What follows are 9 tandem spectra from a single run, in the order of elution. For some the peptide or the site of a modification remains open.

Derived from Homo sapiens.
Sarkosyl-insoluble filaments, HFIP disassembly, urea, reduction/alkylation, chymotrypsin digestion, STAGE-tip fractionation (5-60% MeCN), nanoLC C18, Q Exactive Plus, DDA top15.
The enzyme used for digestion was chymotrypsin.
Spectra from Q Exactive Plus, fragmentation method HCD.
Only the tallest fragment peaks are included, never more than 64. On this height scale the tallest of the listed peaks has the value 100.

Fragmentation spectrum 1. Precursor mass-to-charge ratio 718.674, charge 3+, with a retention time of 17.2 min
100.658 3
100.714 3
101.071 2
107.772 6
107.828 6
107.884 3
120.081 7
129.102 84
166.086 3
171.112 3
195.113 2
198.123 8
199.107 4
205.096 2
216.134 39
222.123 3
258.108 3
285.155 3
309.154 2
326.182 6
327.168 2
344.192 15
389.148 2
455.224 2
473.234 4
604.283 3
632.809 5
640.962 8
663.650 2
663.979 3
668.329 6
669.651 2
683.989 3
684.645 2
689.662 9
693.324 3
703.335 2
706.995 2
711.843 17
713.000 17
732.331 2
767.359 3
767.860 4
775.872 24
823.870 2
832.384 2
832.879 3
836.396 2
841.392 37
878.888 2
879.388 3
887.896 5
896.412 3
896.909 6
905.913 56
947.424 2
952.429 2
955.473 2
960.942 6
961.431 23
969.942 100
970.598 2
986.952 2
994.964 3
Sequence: SKQEMQSAGSQRGR(+28.03)GGGSGNF - moderate, 75% or SKQEMQSAGSQR(+28.03)GRGGGSGNF - very weak, 5% or anything else - very weak, 20%
Observed mass: 2153.000 Da
Peak identities (first sequence): [(101.07, "immonium Q"), (120.08, "immonium F"), (166.09, "y1"), (198.12, "b2-H2O"), (199.11, "b2-NH3"), (216.13, "b2"), (258.11, "internal QE"), (326.18, "b3-H2O"), (327.17, "b3-NH3"), (344.19, "b3"), (389.15, "internal QEM"), (455.22, "b4-H2O"), (473.23, "b4"), (632.81, "y13 2+"), (668.33, "y14 2+"), (689.66, "y20 3+"), (703.34, "y15-NH3 2+"), (711.84, "y15 2+"), (713.00, "precursor-NH3 3+"), (732.33, "b6"), (767.36, "y16-NH3 2+"), (767.86, "y16-NH3 2+ M+1"), (775.87, "y16 2+"), (832.38, "y17-H2O 2+"), (832.88, "y17-NH3 2+"), (836.40, "y9"), (841.39, "y17 2+"), (896.91, "y18-H2O 2+"), (905.91, "y18 2+"), (947.42, "b9"), (960.94, "y19-H2O 2+"), (961.43, "y19-NH3 2+"), (969.94, "y19 2+"), (994.96, "b20 2+")]

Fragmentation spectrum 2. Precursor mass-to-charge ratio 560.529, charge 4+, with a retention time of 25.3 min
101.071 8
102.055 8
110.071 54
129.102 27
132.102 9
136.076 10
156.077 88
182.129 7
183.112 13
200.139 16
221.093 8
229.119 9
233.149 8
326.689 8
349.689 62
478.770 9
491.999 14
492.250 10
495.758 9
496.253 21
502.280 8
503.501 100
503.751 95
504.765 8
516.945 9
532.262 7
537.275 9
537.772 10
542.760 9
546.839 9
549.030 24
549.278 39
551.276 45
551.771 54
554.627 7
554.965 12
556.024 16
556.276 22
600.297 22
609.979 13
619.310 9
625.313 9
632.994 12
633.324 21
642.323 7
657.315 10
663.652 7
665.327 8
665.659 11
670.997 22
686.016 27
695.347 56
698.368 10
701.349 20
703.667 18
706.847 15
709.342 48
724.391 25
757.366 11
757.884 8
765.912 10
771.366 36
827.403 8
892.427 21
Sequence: IDGQGRPRTSQSEETRVWH - strong, 90%
Observed mass: 2238.087 Da
Residues the ladder does not order: G3-S12, T15-R16
Peak identities: [(101.07, "immonium Q"), (102.06, "immonium E"), (110.07, "immonium H"), (156.08, "y1"), (229.12, "b2"), (349.69, "y5 2+"), (503.50, "y17 4+"), (503.75, "y17 4+ M+1"), (556.02, "precursor-H2O 4+"), (556.28, "precursor-NH3 4+"), (600.30, "b16 3+"), (633.32, "b17 3+"), (642.32, "b12 2+"), (671.00, "y17 3+"), (695.35, "b18 3+"), (698.37, "y5"), (706.85, "b13 2+"), (709.34, "y18 3+"), (771.37, "b14 2+"), (827.40, "y6")]

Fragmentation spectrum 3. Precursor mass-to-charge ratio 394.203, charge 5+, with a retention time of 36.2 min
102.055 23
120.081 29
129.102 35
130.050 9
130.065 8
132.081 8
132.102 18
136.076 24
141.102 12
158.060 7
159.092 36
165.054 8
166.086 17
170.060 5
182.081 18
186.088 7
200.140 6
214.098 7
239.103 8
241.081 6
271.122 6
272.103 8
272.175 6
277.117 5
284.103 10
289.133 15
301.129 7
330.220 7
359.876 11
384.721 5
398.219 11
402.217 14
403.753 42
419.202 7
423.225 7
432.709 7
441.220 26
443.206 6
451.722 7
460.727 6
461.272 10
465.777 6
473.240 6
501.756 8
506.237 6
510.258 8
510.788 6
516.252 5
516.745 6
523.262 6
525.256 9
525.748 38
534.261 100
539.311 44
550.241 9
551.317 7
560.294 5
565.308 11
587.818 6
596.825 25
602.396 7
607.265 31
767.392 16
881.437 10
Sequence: KC(+57.02)LEENN(+0.98)GVDKRVTRF at M+1 - strong, 90%
Observed mass: 1965.979 Da (M+1 peak)
Residues the ladder does not order: K1-C2, E4-N6, G8-D10, K11-R15
Peak identities: [(102.06, "immonium E"), (120.08, "immonium F"), (166.09, "y1"), (271.12, "b2-H2O"), (272.10, "b2-NH3"), (289.13, "b2"), (359.88, "y9 3+"), (398.22, "y10 3+"), (402.22, "b3"), (403.75, "y6 2+"), (539.31, "y9 2+"), (587.82, "y10-H2O 2+"), (596.83, "y10 2+")]

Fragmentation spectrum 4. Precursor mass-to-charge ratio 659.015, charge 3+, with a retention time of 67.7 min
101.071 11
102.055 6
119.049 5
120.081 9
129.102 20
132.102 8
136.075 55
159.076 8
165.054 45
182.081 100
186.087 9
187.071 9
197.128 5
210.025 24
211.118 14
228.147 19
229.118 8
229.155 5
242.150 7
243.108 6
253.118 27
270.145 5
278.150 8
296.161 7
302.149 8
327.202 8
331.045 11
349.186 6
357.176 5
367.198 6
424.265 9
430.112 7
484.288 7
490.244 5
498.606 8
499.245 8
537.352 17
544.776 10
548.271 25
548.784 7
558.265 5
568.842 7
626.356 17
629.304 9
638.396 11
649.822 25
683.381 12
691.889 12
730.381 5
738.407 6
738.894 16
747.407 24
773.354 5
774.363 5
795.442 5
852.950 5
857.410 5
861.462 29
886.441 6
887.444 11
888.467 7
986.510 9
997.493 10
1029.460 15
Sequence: ARPVLTKEQLDNQLDAY at M+1 - very strong, 99%
Observed mass: 1974.023 Da (M+1 peak)
Residues the ladder does not order: A1-R2, P3-V4, K7-L10, L14-D15
Peak identities: [(101.07, "immonium Q"), (102.06, "immonium E"), (136.08, "immonium Y"), (159.08, "internal DA-CO"), (182.08, "y1"), (187.07, "internal DA"), (197.13, "internal PV"), (211.12, "b2-NH3"), (228.15, "b2"), (229.12, "internal LD"), (242.15, "internal QL"), (243.11, "internal NQ"), (253.12, "y2"), (357.18, "internal QLD"), (424.27, "b4"), (537.35, "b5"), (568.84, "b10 2+"), (626.36, "b11 2+"), (638.40, "b6"), (683.38, "b12 2+"), (738.41, "b13-H2O 2+"), (738.89, "b13-NH3 2+"), (747.41, "b13 2+"), (795.44, "b14-NH3 2+"), (852.95, "b15-NH3 2+"), (861.46, "b15 2+"), (888.47, "b16-NH3 2+")]

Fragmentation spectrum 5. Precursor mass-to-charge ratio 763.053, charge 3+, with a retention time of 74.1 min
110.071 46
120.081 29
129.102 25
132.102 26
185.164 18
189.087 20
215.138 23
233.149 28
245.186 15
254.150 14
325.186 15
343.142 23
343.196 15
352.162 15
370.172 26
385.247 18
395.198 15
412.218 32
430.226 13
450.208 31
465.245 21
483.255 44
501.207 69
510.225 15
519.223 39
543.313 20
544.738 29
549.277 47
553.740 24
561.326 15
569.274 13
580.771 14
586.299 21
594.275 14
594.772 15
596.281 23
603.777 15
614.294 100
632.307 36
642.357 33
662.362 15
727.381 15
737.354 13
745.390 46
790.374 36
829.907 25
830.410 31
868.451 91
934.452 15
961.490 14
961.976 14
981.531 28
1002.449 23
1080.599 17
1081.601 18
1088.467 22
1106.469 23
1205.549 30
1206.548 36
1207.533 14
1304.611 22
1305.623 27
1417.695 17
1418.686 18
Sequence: LRDSAVM(+15.99)DDSVVIPSHQVSTL at M+2 - strong, 90%
Observed mass: 2286.137 Da (M+2 peak)
Residues the ladder does not order: L1-V6, P14-S19
Peak identities: [(110.07, "immonium H"), (132.10, "y1"), (215.14, "y2-H2O"), (233.15, "y2"), (395.20, "b7 2+"), (450.21, "internal PSHQ"), (510.23, "b9 2+"), (544.74, "b10-H2O 2+"), (549.28, "internal PSHQV"), (553.74, "b10 2+"), (594.28, "b11-H2O 2+"), (594.77, "b11-H2O 2+ M+1"), (642.36, "b6"), (868.45, "y8"), (981.53, "y9"), (1080.60, "y10"), (1081.60, "y10 M+1"), (1088.47, "b10-H2O"), (1106.47, "b10"), (1205.55, "b11"), (1206.55, "b11 M+1"), (1304.61, "b12"), (1305.62, "b12 M+1"), (1417.70, "b13"), (1418.69, "b13 M+1")]

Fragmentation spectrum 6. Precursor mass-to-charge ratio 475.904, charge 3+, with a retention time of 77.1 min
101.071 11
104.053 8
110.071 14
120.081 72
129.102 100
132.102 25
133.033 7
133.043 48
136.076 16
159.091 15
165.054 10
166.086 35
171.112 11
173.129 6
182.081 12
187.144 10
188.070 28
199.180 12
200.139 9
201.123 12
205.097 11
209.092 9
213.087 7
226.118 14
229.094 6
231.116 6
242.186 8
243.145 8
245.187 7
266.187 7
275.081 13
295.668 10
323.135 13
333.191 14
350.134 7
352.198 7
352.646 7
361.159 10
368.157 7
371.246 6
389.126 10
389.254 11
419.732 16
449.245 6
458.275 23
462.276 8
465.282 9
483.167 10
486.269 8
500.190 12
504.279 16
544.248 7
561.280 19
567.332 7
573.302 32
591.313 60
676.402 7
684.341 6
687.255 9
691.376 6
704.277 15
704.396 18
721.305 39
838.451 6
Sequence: KLFDSIC(+57.02)NNKW at M+1 - very strong, 99%
Observed mass: 1424.690 Da (M+1 peak)
Residues the ladder does not order: K1-L2
Peak identities: [(120.08, "immonium F"), (133.04, "immonium C(cam)"), (159.09, "immonium W"), (205.10, "y1"), (242.19, "b2"), (333.19, "y2"), (350.13, "internal FDS"), (352.65, "y5-NH3 2+"), (361.16, "y5 2+"), (371.25, "b3-H2O"), (389.13, "internal C(+57.02)NN"), (389.25, "b3"), (486.27, "b4-H2O"), (504.28, "b4"), (544.25, "y4-NH3"), (561.28, "y4"), (573.30, "b5-H2O"), (591.31, "b5"), (676.40, "a6"), (704.28, "y5-NH3"), (704.40, "b6"), (721.31, "y5")]

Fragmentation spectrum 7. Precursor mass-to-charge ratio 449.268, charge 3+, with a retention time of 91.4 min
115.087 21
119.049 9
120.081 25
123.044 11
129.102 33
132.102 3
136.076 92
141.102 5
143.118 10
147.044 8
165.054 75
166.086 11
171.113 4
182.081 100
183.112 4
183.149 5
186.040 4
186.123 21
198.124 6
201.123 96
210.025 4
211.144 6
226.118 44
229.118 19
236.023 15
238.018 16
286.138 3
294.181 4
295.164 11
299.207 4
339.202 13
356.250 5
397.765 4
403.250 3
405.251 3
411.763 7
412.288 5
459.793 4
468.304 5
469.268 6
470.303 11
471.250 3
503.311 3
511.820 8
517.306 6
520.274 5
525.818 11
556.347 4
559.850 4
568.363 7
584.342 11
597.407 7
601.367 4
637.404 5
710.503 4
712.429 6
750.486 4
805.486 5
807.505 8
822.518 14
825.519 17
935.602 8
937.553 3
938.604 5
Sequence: DLGKGLKIPQLY at M+1 - very strong, 99%
Observed mass: 1344.782 Da (M+1 peak)
Residues the ladder does not order: D1-L2, K4-G5, P9-Q10
Peak identities: [(136.08, "immonium Y"), (143.12, "internal LG-CO"), (171.11, "internal LG"), (182.08, "y1"), (183.15, "internal IP-CO"), (186.12, "internal GK"), (198.12, "internal PQ-CO"), (201.12, "a2"), (211.14, "internal IP"), (226.12, "internal PQ"), (229.12, "b2"), (286.14, "b3"), (295.16, "y2"), (299.21, "internal LGK"), (339.20, "internal IPQ"), (412.29, "internal GLKI"), (471.25, "b5"), (517.31, "b10-NH3 2+"), (520.27, "y4"), (525.82, "b10 2+"), (556.35, "a6"), (584.34, "b6"), (712.43, "b7"), (807.51, "b8-H2O"), (825.52, "b8")]

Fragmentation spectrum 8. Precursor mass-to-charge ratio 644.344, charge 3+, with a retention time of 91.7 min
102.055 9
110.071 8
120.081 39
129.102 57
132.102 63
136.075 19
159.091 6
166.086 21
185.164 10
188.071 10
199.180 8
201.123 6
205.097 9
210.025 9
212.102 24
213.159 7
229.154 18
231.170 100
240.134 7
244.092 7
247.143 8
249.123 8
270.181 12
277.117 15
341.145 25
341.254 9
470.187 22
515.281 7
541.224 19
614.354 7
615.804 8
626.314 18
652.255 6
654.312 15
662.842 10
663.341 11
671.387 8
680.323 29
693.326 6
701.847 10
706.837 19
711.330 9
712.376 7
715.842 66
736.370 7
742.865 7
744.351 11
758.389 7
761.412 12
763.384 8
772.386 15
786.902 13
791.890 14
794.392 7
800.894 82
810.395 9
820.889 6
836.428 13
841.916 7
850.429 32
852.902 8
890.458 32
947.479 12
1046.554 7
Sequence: KEEKVFEPNEEALGVVL at M+1 - very strong, 99%
Observed mass: 1930.010 Da (M+1 peak)
Residues the ladder does not order: K1-K4, P8-E10
Peak identities: [(102.06, "immonium E"), (120.08, "immonium F"), (132.10, "y1"), (212.10, "internal PN"), (213.16, "y2-H2O"), (231.17, "y2"), (240.13, "b2-H2O"), (244.09, "internal NE"), (247.14, "internal VF"), (249.12, "internal FE-CO"), (270.18, "internal LGV"), (277.12, "internal FE"), (341.15, "internal EPN"), (470.19, "internal EPNE"), (515.28, "b4"), (541.22, "internal PNEEA"), (614.35, "b5"), (615.80, "b10 2+"), (654.31, "internal PNEEAL"), (680.32, "b11 2+"), (706.84, "b12-H2O 2+"), (715.84, "b12 2+"), (761.41, "b6"), (763.38, "b13-H2O 2+"), (772.39, "b13 2+"), (791.89, "b14-H2O 2+"), (800.89, "b14 2+"), (841.92, "b15-NH3 2+"), (850.43, "b15 2+"), (890.46, "b7")]

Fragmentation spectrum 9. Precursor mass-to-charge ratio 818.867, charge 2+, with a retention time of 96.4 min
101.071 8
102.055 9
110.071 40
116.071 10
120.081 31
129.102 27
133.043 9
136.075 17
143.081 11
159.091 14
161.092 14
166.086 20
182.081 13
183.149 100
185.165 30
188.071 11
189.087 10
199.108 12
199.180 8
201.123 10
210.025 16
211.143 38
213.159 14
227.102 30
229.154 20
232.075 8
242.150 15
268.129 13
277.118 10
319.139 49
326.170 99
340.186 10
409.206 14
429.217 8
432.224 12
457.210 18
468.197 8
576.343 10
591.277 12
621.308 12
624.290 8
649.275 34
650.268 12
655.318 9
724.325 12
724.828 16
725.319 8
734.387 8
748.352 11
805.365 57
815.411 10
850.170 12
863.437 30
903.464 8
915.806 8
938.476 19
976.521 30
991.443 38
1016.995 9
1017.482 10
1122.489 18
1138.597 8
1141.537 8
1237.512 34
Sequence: STPIDMWGVGC(+57.02)IHY at M+1 - very strong, 99%
Observed mass: 1635.719 Da (M+1 peak)
Residues the ladder does not order: S1-T2, P3-I4, G8-V9, G10-C11
Peak identities: [(110.07, "immonium H"), (133.04, "immonium C(cam)"), (136.08, "immonium Y"), (159.09, "immonium W"), (161.09, "a2"), (182.08, "y1"), (189.09, "b2"), (268.13, "b3-H2O"), (319.14, "y2"), (326.17, "internal PID"), (432.22, "y3"), (457.21, "internal PIDM"), (649.28, "y5"), (724.33, "y12 2+"), (724.83, "y12 2+ M+1"), (805.37, "y7"), (991.44, "y8"), (1122.49, "y9"), (1237.51, "y10")]